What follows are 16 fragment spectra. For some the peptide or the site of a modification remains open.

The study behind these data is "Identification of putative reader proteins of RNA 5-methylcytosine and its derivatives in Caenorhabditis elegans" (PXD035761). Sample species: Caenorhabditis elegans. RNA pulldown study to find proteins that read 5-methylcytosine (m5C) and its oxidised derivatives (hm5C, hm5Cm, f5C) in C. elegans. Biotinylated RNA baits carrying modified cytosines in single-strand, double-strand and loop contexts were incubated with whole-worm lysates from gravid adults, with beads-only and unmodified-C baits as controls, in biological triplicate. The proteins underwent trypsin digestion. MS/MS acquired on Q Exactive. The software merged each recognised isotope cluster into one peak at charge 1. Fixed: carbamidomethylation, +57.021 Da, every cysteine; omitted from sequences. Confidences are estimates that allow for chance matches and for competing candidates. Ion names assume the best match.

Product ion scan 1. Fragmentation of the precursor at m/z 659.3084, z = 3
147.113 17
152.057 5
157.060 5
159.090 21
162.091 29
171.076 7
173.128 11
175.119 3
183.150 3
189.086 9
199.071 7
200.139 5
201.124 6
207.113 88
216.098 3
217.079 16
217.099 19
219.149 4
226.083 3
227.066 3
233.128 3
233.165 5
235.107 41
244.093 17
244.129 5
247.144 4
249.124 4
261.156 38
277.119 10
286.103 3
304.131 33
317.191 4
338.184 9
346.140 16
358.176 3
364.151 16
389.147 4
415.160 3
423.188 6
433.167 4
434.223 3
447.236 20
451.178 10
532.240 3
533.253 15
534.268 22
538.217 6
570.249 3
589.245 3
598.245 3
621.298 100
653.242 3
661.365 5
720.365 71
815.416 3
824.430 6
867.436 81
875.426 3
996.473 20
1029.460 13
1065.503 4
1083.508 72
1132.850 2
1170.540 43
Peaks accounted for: none
First choice: not identified
Neutral mass: 1974.903 Da

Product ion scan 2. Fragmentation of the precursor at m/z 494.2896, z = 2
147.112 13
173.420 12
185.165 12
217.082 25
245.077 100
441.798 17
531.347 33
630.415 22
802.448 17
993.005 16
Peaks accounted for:
y1: 147.112
a2: 217.082
b2: 245.077
y5: 630.415
First choice: EDLIEKLK
Confidence: moderate, 70%
Alternative assignments: another sequence or form (very weak, 30%)
Neutral mass: 986.565 Da

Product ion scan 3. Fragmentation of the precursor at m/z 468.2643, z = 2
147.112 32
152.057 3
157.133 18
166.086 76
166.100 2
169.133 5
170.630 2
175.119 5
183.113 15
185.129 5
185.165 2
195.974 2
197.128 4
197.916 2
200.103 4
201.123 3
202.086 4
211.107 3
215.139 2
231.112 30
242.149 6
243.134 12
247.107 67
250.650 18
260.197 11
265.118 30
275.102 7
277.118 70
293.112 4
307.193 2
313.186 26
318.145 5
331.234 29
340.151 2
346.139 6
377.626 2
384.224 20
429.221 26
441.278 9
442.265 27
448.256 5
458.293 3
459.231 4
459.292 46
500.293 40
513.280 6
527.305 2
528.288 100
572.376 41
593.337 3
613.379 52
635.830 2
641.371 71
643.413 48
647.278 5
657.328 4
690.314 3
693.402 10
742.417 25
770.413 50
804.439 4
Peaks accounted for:
y1: 147.112
y2: 260.197
a2: 265.118
b2-H2O: 275.102
b2: 293.112
int(ALQ): 313.186
y3: 331.234
b3-H2O: 346.139
int(ALQA): 384.224
y4-H2O: 441.278
y4-NH3: 442.265
y4: 459.292
y5: 572.376
y6: 643.413
First choice: EYALQALK
Confidence: very strong, 98%
Modifications: none | Backbone bonds with an ion: 6 of 7 | Protein: Probable ATP-dependent RNA helicase DDX23 (ddx-23, Q95QN2) | Species: Caenorhabditis elegans | Neutral mass: 934.514 Da

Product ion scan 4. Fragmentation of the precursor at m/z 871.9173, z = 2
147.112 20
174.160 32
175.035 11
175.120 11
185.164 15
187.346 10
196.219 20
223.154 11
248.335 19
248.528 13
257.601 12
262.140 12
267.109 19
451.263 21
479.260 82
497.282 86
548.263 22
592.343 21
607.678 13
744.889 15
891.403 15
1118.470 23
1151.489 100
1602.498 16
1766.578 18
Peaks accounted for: none
First choice: unidentified
Neutral mass: 1741.820 Da

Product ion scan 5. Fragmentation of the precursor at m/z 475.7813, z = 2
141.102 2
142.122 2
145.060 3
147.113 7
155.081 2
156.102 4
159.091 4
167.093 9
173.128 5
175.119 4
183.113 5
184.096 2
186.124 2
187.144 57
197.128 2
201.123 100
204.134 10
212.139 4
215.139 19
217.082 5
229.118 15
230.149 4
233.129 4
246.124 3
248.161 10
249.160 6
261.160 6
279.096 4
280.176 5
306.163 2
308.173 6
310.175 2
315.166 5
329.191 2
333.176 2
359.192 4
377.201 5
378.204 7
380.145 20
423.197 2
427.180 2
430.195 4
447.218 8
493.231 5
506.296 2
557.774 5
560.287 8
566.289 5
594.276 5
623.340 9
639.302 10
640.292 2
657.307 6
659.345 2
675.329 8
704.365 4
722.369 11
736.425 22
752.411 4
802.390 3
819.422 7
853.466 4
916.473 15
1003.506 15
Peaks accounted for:
y1: 147.113
a2: 187.144
b2-H2O: 197.128
b2: 215.139
y2-H2O: 230.149
y2: 248.161
y3-H2O: 359.192
y3: 377.201
y5: 623.340
y6: 736.425
First choice: TIIFVETK
Confidence: moderate, 75%
Alternative assignments: another sequence or form (very weak, 25%)
Neutral mass: 949.548 Da

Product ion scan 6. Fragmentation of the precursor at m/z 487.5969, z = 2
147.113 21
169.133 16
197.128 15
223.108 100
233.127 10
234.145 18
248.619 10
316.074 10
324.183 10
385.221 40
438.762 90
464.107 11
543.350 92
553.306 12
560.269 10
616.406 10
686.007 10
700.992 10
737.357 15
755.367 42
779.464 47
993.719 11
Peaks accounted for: none
First choice: none found
Neutral mass: 973.179 Da

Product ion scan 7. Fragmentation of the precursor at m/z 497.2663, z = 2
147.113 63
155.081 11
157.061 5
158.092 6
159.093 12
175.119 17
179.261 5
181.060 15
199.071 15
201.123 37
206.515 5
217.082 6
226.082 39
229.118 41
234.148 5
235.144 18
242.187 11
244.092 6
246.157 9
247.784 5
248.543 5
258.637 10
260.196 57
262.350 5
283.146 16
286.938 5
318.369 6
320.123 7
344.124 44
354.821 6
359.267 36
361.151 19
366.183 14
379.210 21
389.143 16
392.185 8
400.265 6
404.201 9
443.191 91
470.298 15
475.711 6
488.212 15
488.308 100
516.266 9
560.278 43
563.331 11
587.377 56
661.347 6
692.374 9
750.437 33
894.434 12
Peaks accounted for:
y1: 147.113
int(VE-CO): 201.123
b2-H2O: 226.082
int(VE): 229.118
y2-H2O: 242.187
b2: 244.092
y2: 260.196
y3: 359.267
b3-H2O: 389.143
int(YVE): 392.185
y4-H2O: 470.298
b4-H2O: 488.212
y4: 488.308
y5: 587.377
y6: 750.437
First choice: ENYVEVLK
Confidence: very strong, 98%
Modifications: none | Backbone bonds with an ion: 6 of 7 | Protein: 26S rRNA (cytosine-C(5))-methyltransferase nsun-1 (nsun-1, Q9TYV5) | Species: Caenorhabditis elegans | Neutral mass: 992.518 Da

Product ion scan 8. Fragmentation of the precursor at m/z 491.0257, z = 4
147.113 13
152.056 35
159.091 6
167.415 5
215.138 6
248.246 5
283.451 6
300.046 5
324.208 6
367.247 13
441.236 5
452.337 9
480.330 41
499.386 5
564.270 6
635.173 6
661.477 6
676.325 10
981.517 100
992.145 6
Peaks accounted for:
y1: 147.113
b3: 367.247
a4: 452.337
b4: 480.330
y10^2: 564.270
y12-NH3^2: 676.325
First choice: RPLILQLNHVALDDESK
Confidence: strong, 90%
Modifications: none | Backbone bonds with an ion: 4 of 16 | Protein: Dynamin-1-like protein drp-1 (drp-1, Q8WQC9) | Species: Caenorhabditis elegans | Neutral mass: 1960.074 Da

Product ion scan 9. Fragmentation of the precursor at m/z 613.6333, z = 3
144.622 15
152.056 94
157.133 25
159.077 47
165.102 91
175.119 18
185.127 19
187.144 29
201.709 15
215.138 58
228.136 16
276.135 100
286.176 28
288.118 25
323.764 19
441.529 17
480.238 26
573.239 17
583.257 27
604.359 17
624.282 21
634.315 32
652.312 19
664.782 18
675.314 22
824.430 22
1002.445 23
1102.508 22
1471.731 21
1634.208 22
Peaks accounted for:
y1: 175.119
b2: 276.135
int(TIA): 286.176
y9^2: 583.257
y5-CH4SO: 624.282
y11^2: 675.314
y8: 1002.445
First choice: FQTIAIYSVQDHNM[Oxidation]R
Confidence: strong, 90%
Modifications: oxidation on M14 | Backbone bonds with an ion: 5 of 14 | Protein: Bms1-type G domain-containing protein (CELE_Y61A9LA.10, Q9N306) | Species: Caenorhabditis elegans | Neutral mass: 1837.878 Da

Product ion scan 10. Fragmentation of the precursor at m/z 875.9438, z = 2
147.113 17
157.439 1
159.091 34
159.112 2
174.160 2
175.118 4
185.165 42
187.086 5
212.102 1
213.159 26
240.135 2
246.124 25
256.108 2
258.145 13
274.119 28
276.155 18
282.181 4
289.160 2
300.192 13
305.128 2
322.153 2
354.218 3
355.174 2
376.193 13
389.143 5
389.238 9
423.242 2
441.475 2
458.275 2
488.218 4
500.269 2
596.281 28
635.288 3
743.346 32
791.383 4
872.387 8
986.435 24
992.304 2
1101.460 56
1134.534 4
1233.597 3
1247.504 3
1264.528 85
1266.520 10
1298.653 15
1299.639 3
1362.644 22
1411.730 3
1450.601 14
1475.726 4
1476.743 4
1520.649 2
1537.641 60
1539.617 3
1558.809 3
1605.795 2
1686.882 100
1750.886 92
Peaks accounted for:
y1: 147.113
y2-H2O: 258.145
y2: 276.155
b3: 389.143
y3: 389.238
b4: 488.218
y4-H2O: 500.269
b5: 635.288
b6: 791.383
b9: 1134.534
b10: 1233.597
b11-CH4SO: 1298.653
b11: 1362.644
b12-CH4SO: 1411.730
b12: 1475.726
b12+i: 1476.743
prec: 1750.886
First choice: [Gln->pyro-Glu]-QNYVFRPVM[Oxidation]VEIEK
Confidence: strong, 90%
Modifications: cyclisation to pyroglutamate on the N-terminus and oxidation on M9 | Backbone bonds with an ion: 9 of 13 | Protein: DNA repair protein brc-2 (brc-2, G5EG86) | Species: Caenorhabditis elegans | Neutral mass: 1749.873 Da

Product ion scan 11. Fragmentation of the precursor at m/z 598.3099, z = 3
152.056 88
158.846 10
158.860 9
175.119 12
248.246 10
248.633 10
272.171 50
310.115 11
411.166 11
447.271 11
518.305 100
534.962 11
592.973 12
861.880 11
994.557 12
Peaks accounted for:
y1: 175.119
y2: 272.171
b3: 310.115
b4: 411.166
First choice: DGHTVELLEERIEPR
Confidence: strong, 90%
Modifications: none | Backbone bonds with an ion: 4 of 14 | Protein: RNA cytidine acetyltransferase (nath-10, O01757) | Species: Caenorhabditis elegans | Neutral mass: 1791.908 Da

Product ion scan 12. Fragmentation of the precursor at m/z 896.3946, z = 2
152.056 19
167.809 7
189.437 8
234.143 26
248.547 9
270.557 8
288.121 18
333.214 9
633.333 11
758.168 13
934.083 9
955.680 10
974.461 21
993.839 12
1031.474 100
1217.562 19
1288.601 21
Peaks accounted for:
y2: 234.143
b3: 288.121
y3: 333.214
y5: 633.333
y8: 974.461
y9: 1031.474
y10: 1217.562
y11: 1288.601
First choice: GETSEAWGPEDHYVSK
Confidence: very strong, 99%
Modifications: none | Backbone bonds with an ion: 8 of 15 | Protein: RRM domain-containing protein (rbmx-2, Q18318) | Species: Caenorhabditis elegans | Neutral mass: 1790.775 Da

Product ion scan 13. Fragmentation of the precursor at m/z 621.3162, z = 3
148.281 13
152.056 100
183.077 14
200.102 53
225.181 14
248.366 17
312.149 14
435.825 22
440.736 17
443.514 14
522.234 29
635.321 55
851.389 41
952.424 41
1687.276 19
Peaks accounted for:
b2-NH3: 183.077
b2: 200.102
y4: 522.234
y5: 635.321
y7: 851.389
First choice: AQVQLEQITTDLSMER
Confidence: strong, 90%
Modifications: none | Backbone bonds with an ion: 4 of 15 | Protein: Myosin-11 (nmy-1, Q20641) | Species: Caenorhabditis elegans | Neutral mass: 1860.927 Da

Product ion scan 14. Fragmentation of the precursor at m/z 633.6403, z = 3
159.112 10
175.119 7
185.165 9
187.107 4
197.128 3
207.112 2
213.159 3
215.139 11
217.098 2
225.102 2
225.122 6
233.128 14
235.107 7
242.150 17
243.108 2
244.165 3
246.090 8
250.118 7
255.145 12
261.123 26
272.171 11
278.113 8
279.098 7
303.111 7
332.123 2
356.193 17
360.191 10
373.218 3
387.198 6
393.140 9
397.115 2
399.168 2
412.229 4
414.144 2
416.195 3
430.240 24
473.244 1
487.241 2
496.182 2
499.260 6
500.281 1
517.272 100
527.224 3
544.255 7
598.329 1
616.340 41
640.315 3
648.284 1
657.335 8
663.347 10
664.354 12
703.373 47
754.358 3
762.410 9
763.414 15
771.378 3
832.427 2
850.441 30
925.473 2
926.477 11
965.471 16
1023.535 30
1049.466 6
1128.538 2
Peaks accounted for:
int(SV-CO): 159.112
y1: 175.119
int(SV): 187.107
y4-NH3^2: 207.112
int(FS-H2O): 217.098
b2-NH3: 225.122
int(FS): 235.107
b2: 242.150
int(QN): 243.108
int(NM): 246.090
int(NY-CO): 250.118
y2-NH3: 255.145
y2: 272.171
int(NY): 278.113
int(YD): 279.098
int(NMG): 303.111
b3: 356.193
y3: 373.218
int(NYD): 393.140
y4-H2O: 412.229
int(NMGI): 416.195
y4: 430.240
b4: 487.241
y5-H2O: 499.260
y5: 517.272
b5-NH3: 527.224
b5: 544.255
y6-H2O: 598.329
y6: 616.340
b6-NH3: 640.315
b6: 657.335
y7: 703.373
b7-NH3: 754.358
b7: 771.378
y8-H2O: 832.427
y8: 850.441
y9: 965.471
b9: 1049.466
y10: 1128.538
First choice: LQNMGINYDFSVSGTPR
Confidence: very strong, 99%
Modifications: none | Backbone bonds with an ion: 15 of 16 | Protein: RRM domain-containing protein (nifk-1, Q22135) | Species: Caenorhabditis elegans | Neutral mass: 1897.899 Da

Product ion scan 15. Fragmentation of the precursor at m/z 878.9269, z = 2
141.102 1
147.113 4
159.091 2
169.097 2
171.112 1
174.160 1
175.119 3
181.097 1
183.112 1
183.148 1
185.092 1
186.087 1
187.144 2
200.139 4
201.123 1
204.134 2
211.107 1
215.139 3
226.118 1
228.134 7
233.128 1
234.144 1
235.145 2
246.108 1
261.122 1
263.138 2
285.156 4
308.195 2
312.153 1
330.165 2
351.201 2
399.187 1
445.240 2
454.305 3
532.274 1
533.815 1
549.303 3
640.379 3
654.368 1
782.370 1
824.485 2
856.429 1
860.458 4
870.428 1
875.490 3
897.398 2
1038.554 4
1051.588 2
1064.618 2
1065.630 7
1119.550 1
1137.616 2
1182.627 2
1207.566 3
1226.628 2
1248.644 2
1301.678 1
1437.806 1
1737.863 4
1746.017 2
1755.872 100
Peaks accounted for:
y1: 175.119
y6: 654.368
y8: 824.485
prec-NH3^2: 870.428
y10: 1051.588
y11: 1182.627
First choice: EEMNAMNLAVAHSLAR
Confidence: strong, 90%
Modifications: none | Backbone bonds with an ion: 5 of 15 | Protein: Nop domain-containing protein (nol-58, O45012) | Species: Caenorhabditis elegans | Neutral mass: 1755.839 Da

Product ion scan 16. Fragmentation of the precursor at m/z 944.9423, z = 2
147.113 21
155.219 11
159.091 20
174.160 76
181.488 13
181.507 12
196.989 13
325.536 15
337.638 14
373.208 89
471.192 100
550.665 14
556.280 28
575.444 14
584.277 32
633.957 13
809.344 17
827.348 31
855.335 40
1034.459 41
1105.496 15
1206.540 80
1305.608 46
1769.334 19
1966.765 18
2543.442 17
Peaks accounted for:
y1: 147.113
y3: 373.208
b4: 471.192
a5: 556.280
b5: 584.277
y9: 1034.459
y10: 1105.496
y11: 1206.540
y12: 1305.608
First choice: [Gln->pyro-Glu]-QLMDIVTASSNNMQPEK
Confidence: strong, 90%
Modifications: cyclisation to pyroglutamate on the N-terminus | Backbone bonds with an ion: 7 of 16 | Protein: Eukaryotic translation initiation factor 3 subunit F (eif-3.F, Q18967) | Species: Caenorhabditis elegans | Neutral mass: 1887.870 Da